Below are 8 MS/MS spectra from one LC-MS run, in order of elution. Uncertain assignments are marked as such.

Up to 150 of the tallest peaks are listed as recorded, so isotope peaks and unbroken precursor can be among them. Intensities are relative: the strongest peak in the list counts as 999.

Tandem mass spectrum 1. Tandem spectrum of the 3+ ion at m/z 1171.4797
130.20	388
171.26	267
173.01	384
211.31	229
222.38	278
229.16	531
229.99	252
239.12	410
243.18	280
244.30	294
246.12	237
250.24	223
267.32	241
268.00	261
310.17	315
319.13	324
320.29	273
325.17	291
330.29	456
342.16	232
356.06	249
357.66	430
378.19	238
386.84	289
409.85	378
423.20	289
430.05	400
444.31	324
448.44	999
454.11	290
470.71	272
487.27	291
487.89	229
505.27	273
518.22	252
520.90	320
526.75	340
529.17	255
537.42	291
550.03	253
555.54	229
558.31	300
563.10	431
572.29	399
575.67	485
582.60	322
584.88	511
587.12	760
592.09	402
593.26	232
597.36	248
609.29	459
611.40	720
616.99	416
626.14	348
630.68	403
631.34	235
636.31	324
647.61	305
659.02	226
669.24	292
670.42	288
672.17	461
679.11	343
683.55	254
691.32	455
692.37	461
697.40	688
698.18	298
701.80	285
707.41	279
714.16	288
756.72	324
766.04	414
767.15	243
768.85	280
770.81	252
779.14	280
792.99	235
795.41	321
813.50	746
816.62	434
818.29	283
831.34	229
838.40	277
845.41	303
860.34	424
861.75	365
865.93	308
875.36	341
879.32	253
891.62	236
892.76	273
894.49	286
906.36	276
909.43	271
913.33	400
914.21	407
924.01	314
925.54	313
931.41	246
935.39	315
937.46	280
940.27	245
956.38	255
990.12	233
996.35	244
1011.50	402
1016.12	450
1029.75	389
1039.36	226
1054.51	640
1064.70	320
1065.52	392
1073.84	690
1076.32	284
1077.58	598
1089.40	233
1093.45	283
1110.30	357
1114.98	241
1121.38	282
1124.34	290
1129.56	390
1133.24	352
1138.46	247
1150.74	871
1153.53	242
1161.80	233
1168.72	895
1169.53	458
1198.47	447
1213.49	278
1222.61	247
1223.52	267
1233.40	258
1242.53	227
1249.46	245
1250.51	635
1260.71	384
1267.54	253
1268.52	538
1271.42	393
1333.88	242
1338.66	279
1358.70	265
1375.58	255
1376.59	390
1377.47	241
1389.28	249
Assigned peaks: 229.16 (b2), 319.13 (y3), 448.44 (y4), 563.10 (y5), 584.88 (b10++), 691.32 (y6), 697.40 (b6), 931.41 (y8-H2O or y18-H3PO4++), 940.27 (b8), 1054.51 (b9), 1077.58 (y10), 1260.71 (y13-H3PO4), 1267.54 (b11), 1338.66 (b12), 1358.70 (y13), 1375.58 (y14-H3PO4)
Possible identities:
  EVDEHSNENNVATLNNEEDGGS[Phospho]AGEEKDEGDK picked at isotope +1: good
Theoretical neutral mass: 3510.3816 Da | Precursor neutral mass: 3511.417 Da (M+1 peak)

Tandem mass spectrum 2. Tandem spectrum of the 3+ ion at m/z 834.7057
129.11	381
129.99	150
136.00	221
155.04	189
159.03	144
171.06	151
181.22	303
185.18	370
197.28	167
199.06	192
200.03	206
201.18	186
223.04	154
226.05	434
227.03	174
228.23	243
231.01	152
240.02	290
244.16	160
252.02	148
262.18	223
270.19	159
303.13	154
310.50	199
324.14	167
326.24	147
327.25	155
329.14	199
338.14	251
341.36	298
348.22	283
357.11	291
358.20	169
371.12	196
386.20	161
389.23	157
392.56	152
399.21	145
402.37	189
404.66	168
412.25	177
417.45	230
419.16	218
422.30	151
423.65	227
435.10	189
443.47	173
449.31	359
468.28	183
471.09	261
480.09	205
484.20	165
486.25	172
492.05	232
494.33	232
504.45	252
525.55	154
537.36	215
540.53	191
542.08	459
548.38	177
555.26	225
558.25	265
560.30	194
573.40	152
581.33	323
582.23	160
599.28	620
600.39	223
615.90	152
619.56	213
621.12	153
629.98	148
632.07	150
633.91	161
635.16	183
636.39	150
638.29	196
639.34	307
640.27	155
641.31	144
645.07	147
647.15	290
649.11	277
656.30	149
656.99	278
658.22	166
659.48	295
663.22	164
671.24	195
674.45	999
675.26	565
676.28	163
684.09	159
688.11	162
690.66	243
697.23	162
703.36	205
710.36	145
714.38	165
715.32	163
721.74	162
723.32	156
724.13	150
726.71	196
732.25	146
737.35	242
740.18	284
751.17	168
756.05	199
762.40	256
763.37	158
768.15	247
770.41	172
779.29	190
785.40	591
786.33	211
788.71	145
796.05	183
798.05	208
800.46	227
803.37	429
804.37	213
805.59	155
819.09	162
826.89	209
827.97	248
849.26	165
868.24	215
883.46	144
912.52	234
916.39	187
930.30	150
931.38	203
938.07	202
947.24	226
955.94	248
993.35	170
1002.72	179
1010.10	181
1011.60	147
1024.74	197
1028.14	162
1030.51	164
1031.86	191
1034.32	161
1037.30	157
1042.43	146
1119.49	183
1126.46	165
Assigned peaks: 129.11 (y1-H2O), 171.06 (b2), 348.22 (y3), 419.16 (b4), 449.31 (y4), 548.38 (b5), 663.22 (b6), 674.45 (y6), 675.26 (y6 13C), 803.37 (y7), 804.37 (y7 13C), 916.39 (y8), 1030.51 (y9)
Possible identities:
  LGM[Oxidation]TEDSPT[Phospho]PTASSNIEPQTSNK picked at isotope +1: tentative
  LGM[Oxidation]TEDS[Phospho]PTPTASSNIEPQTSNK picked at isotope +1: speculative
  LGM[Oxidation]TEDSPTPTASS[Phospho]NIEPQTSNK picked at isotope +1: speculative
  LGM[Oxidation]TEDSPTPTAS[Phospho]SNIEPQTSNK picked at isotope +1: speculative
The site of the modification is ambiguous.
Precursor neutral mass: 2501.095 Da (M+1 peak)

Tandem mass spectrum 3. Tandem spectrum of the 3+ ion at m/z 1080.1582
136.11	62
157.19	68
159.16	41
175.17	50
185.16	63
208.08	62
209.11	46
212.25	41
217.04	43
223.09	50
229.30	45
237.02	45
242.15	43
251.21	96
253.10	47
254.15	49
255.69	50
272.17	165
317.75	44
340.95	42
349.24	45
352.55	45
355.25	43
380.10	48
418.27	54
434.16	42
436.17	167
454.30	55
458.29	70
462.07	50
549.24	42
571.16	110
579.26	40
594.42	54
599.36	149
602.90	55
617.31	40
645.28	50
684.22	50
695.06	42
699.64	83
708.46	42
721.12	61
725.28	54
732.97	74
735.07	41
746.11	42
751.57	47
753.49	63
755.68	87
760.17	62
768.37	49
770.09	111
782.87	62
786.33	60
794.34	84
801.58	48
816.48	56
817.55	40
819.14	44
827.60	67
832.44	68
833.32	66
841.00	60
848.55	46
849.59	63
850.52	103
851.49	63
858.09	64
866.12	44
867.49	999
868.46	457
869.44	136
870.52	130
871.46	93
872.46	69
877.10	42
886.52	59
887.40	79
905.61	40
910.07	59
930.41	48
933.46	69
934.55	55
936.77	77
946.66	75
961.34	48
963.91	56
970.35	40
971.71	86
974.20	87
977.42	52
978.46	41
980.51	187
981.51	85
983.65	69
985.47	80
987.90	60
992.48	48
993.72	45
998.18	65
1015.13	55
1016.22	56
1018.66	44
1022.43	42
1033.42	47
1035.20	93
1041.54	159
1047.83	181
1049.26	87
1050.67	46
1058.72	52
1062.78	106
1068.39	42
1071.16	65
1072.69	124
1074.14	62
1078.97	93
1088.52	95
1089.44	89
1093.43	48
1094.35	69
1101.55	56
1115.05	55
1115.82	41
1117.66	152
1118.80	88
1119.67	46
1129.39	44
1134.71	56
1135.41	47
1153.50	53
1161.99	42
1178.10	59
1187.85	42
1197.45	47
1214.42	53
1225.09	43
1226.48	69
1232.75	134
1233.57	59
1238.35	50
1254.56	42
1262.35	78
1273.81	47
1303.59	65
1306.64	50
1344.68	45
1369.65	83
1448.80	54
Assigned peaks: 136.11 (immonium Y), 175.17 (y1), 272.17 (y2), 458.29 (y4), 850.52 (b8 or y8-NH3), 867.49 (y8), 868.46 (y8 13C), 980.51 (y9), 981.51 (y9 13C), 1088.52 (y20-H3PO4++), 1117.66 (y10), 1118.80 (y10 13C), 1232.75 (y11), 1233.57 (y11 13C), 1369.65 (y12)
Possible identities:
  QPTGSYTDNFYGS[Phospho]PSSVHDHLPPSQSVPR picked at isotope +1: good
Theoretical neutral mass: 3236.4200 Da | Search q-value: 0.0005 | Precursor neutral mass: 3237.453 Da (M+1 peak)

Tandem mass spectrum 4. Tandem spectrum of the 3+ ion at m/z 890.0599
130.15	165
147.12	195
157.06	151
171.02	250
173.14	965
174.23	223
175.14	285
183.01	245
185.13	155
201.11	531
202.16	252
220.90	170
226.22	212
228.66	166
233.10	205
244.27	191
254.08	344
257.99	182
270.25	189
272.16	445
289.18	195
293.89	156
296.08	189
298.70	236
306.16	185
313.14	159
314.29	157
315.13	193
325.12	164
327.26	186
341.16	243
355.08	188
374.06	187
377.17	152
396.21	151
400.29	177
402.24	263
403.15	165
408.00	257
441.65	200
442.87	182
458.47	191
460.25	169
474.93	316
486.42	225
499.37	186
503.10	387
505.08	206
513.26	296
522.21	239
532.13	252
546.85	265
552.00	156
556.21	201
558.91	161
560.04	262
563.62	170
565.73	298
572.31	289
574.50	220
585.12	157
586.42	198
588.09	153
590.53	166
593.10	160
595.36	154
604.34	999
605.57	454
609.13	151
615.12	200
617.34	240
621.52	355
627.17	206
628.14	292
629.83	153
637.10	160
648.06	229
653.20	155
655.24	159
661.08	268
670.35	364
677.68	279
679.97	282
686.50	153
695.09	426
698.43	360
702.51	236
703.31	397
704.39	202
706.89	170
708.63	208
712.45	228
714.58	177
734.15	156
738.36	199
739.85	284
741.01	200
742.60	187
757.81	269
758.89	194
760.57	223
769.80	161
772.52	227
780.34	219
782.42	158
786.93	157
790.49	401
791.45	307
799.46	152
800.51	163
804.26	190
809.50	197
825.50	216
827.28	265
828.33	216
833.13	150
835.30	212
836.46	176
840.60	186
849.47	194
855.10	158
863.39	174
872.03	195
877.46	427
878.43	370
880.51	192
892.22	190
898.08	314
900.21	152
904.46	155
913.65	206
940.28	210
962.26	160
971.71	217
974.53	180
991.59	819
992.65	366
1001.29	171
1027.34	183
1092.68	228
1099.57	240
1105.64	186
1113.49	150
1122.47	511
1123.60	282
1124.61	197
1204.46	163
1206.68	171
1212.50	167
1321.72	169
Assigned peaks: 173.14 (a2), 175.14 (y1), 201.11 (b2), 254.08 (b3-H2O), 272.16 (b3), 289.18 (y2), 402.24 (y3), 503.10 (y4), 586.42 (b6 or y5-H2O), 604.34 (y5), 655.24 (b7-H3PO4), 661.08 (y12++), 703.31 (y6), 704.39 (y6 13C), 790.49 (y7), 872.03 (y16++), 877.46 (y8), 991.59 (y9), 992.65 (y9 13C), 1122.47 (y10), 1123.60 (y10 13C)
Possible identities:
  TVAADQS[Phospho]ATAPSS[Phospho]PTMNSSVTTINR picked at isotope +1: speculative
  TVAADQS[Phospho]ATAPS[Phospho]SPTMNSSVTTINR picked at isotope +1: speculative
  TVAADQSAT[Phospho]APSS[Phospho]PTMNSSVTTINR picked at isotope +1: speculative
  TVAADQSAT[Phospho]APS[Phospho]SPTMNSSVTTINR picked at isotope +1: speculative
The site of the modification is ambiguous.
Precursor neutral mass: 2667.158 Da (M+1 peak)

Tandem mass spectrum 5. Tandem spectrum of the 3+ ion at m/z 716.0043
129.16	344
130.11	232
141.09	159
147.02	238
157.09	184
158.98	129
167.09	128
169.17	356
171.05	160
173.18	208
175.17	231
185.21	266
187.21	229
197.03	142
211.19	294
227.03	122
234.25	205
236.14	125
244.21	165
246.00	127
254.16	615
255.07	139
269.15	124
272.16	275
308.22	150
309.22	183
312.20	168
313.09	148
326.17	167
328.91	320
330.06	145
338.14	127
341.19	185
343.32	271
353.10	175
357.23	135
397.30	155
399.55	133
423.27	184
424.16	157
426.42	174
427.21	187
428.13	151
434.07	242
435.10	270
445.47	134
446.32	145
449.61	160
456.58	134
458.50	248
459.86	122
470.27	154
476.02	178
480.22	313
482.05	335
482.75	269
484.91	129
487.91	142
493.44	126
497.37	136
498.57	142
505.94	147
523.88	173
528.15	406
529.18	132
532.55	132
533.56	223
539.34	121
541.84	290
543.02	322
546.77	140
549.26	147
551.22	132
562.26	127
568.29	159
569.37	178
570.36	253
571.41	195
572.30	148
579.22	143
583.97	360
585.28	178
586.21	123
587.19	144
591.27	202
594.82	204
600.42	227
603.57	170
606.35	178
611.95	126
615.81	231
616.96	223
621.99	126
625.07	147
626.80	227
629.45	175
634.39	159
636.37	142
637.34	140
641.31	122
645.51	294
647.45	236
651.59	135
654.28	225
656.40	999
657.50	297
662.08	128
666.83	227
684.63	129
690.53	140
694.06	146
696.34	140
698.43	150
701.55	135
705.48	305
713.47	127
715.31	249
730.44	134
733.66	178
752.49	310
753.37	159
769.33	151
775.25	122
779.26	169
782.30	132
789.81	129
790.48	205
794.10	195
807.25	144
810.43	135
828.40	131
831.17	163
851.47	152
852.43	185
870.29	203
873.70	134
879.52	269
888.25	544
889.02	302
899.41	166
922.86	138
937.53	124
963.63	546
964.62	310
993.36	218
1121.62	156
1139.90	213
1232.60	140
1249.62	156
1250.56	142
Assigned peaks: 129.16 (y1-H2O), 147.02 (y1), 234.25 (y2), 328.91 (y6++), 341.19 (b3-H3PO4), 543.02 (b11-H3PO4++ or b5-H3PO4), 641.31 (b5), 656.40 (y6), 657.50 (y6 13C), 666.83 (y13++), 769.33 (y7), 963.63 (y9), 964.62 (y9 13C)
Possible identities:
  QT[Phospho]EDSTANSPAPPLPPLDSK picked at isotope +1: speculative
  QTEDSTANS[Phospho]PAPPLPPLDSK picked at isotope +1: speculative
  QTEDS[Phospho]TANSPAPPLPPLDSK picked at isotope +1: speculative
The site of the modification is ambiguous.
Precursor neutral mass: 2144.991 Da (M+1 peak)

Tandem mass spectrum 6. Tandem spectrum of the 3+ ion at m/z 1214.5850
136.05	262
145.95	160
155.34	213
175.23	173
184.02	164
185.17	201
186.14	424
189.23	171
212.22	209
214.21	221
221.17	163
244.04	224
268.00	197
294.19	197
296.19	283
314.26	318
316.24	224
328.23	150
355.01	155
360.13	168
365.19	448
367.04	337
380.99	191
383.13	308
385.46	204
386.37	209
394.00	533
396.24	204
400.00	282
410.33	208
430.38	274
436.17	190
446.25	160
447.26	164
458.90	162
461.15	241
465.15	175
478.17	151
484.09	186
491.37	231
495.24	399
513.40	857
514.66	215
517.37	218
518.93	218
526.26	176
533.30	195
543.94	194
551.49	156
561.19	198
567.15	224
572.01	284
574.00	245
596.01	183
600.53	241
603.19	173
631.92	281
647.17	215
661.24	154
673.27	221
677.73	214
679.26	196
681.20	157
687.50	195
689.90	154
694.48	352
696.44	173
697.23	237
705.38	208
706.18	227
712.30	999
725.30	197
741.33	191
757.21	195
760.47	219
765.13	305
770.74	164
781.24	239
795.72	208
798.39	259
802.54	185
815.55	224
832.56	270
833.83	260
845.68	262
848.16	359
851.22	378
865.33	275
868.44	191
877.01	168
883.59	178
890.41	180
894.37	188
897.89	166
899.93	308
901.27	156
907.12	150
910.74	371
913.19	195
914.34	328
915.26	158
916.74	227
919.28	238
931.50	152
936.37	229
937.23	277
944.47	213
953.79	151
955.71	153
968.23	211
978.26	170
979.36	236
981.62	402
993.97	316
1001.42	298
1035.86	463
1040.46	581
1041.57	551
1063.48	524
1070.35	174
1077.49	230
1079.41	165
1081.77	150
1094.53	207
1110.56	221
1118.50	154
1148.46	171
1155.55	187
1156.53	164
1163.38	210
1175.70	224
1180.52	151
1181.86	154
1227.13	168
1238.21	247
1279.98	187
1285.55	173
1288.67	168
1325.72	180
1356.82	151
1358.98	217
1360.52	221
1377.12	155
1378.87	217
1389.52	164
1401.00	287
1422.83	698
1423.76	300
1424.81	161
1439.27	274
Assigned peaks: 186.14 (a2), 214.21 (b2), 513.40 (y5), 600.53 (y6), 687.50 (y7), 815.55 (y8), 883.59 (b9), 1040.46 (y10), 1063.48 (b11-H3PO4), 1181.86 (parent-H3PO4+++), 1325.72 (y13), 1422.83 (y14), 1423.76 (y14 13C)
Possible identities:
  NVDAPVTADT[Phospho]PPAQTFTPSEVPPSTPQQSSPPTAK picked at isotope +1: tentative
  NVDAPVTADTPPAQTFT[Phospho]PSEVPPSTPQQSSPPTAK picked at isotope +1: speculative
  NVDAPVTADTPPAQTFTPS[Phospho]EVPPSTPQQSSPPTAK picked at isotope +1: speculative
The site of the modification is ambiguous.
Precursor neutral mass: 3640.733 Da (M+1 peak)

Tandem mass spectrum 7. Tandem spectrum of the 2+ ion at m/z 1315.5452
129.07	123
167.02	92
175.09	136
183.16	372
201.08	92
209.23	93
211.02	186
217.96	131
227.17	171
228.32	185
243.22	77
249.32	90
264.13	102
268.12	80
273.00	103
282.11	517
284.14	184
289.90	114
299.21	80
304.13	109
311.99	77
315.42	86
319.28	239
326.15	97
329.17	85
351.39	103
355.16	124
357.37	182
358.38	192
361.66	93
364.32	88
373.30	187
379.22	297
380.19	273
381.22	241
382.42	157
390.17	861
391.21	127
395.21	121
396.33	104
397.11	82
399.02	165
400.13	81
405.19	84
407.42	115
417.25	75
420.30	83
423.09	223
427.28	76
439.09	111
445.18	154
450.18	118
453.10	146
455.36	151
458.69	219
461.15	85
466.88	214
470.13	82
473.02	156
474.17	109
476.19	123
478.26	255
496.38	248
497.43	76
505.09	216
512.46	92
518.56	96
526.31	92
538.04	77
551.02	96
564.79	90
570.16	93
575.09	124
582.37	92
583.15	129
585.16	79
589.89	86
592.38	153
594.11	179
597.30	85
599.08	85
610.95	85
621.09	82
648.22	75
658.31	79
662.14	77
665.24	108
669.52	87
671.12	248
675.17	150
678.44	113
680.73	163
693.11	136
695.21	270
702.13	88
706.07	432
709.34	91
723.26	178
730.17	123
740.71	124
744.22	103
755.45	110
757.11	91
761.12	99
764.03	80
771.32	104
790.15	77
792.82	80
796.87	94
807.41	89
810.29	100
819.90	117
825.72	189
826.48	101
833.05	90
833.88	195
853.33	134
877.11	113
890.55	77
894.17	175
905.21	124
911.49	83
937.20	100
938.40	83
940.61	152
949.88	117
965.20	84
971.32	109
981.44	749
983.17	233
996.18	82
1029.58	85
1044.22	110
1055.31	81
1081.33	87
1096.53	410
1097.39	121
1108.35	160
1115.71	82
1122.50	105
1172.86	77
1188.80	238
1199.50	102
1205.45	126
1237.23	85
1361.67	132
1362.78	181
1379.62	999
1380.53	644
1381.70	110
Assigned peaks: 175.09 (y1), 284.14 (b3-H3PO4), 319.28 (y3), 390.17 (y4), 391.21 (y4 13C), 461.15 (b4-H2O), 496.38 (b5-H3PO4), 497.43 (b5-H3PO4 13C), 505.09 (y5), 592.38 (y6), 594.11 (b5), 807.41 (y8), 853.33 (b8-H3PO4), 940.61 (b9-H3PO4), 981.44 (y10), 1096.53 (y11), 1097.39 (y11 13C), 1379.62 (y14), 1380.53 (y14 13C)
Possible identities:
  DVS[Phospho]PDPIFSPDPADDSSNTSDAGSR picked at isotope +1: good
  DVSPDPIFS[Phospho]PDPADDSSNTSDAGSR picked at isotope +1: speculative
The site of the modification is ambiguous.
Theoretical neutral mass: 2628.0501 Da | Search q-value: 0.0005 | Precursor neutral mass: 2629.076 Da (M+1 peak)

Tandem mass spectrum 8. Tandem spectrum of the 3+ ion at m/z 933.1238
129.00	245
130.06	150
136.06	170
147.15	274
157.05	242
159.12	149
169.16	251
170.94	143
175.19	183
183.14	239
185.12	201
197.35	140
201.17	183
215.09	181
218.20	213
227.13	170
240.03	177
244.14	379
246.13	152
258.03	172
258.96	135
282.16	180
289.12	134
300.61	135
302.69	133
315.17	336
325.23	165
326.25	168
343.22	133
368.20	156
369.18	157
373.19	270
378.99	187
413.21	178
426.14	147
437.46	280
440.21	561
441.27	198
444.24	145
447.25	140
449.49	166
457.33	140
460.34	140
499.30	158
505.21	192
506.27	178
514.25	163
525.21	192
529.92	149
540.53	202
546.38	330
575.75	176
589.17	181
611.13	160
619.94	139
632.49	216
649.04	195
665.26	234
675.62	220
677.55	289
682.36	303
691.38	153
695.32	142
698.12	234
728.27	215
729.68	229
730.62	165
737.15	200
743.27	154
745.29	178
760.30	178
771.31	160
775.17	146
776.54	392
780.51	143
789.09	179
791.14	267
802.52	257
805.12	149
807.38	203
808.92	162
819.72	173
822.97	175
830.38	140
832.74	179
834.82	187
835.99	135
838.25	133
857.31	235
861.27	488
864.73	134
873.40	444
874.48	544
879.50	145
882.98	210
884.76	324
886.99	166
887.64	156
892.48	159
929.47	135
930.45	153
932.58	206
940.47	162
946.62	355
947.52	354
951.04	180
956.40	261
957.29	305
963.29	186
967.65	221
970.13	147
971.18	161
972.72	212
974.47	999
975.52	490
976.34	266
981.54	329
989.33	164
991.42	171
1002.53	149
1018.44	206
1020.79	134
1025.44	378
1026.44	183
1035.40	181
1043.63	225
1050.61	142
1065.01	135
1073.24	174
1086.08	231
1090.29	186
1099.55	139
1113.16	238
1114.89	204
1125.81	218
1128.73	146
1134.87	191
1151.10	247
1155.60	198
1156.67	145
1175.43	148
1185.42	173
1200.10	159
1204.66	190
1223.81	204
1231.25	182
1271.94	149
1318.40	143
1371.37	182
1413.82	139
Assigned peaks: 136.06 (immonium Y), 175.19 (y1), 246.13 (y2), 447.25 (y4), 546.38 (y5 or b4), 677.55 (y6), 760.30 (b6), 776.54 (y7), 861.27 (b7), 873.40 (y8), 974.47 (b8), 975.52 (b8 13C), 1043.63 (y10-H3PO4 or a9), 1413.82 (b12)
Possible identities:
  EYRPVDTIPLNDLEST[Phospho]PVMVNSAR picked at isotope +1: tentative
  EYRPVDT[Phospho]IPLNDLESTPVMVNSAR picked at isotope +1: speculative
The site of the modification is ambiguous.
Precursor neutral mass: 2796.350 Da (M+1 peak)

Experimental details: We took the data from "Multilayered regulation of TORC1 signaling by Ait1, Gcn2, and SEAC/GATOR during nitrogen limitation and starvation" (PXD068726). Derived from Saccharomyces cerevisiae. Proteins reduced/alkylated (TCEP, iodoacetamide), digested with LysC then trypsin, C18 desalted, phosphopeptides enriched with Ti(IV)-IMAC (flow-through kept for total protein); label-free LC-MS/MS on Orbitrap Fusion Lumos. Digestion enzyme: trypsin. Which instrument? Orbitrap Fusion Lumos. Fragment masses are of low resolution, good to about 0.5 m/z.